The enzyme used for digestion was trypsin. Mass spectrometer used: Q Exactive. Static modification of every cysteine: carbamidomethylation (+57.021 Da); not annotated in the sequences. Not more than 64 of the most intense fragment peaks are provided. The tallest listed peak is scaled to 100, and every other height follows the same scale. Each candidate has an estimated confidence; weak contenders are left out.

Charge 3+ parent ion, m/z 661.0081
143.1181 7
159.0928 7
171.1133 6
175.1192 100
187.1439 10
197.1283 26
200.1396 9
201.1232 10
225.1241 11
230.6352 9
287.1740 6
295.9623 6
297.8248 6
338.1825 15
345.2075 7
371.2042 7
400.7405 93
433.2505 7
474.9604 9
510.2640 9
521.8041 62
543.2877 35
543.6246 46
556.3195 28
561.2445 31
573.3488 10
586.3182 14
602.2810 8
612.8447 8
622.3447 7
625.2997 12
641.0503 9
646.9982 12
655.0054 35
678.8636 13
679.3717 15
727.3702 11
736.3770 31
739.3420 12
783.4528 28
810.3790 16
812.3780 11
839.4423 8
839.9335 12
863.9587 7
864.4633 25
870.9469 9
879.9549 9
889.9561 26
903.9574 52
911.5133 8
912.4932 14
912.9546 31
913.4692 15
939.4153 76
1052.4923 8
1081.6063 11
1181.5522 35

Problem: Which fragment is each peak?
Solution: 175.1192 -> y1 | 197.1283 -> a2 | 225.1241 -> b2 | 230.6352 -> y3^2 | 287.1740 -> y4^2 | 400.7405 -> y6^2 | 510.2640 -> b4 | 521.8041 -> y8^2 | 543.2877 -> y13^3 | 543.6246 -> y13^3 iso1 | 556.3195 -> y4-NH3 | 573.3488 -> y4 | 586.3182 -> y9^2 | 612.8447 -> y10-H2O^2 | 625.2997 -> b5 | 655.0054 -> p-H2O^3 | 678.8636 -> y11^2 | 727.3702 -> y12-H2O^2 | 736.3770 -> y12^2 | 739.3420 -> b6 | 783.4528 -> y6-NH3 | 810.3790 -> b7 | 839.4423 -> b14^2 | 903.9574 -> b15^2 | 911.5133 -> y7-H2O | 912.4932 -> y7-NH3 | 939.4153 -> b8 | 1052.4923 -> b9 | 1181.5522 -> b10

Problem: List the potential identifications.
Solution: [-17.0265]-QLERDNAELENLIRER (prob. 99%)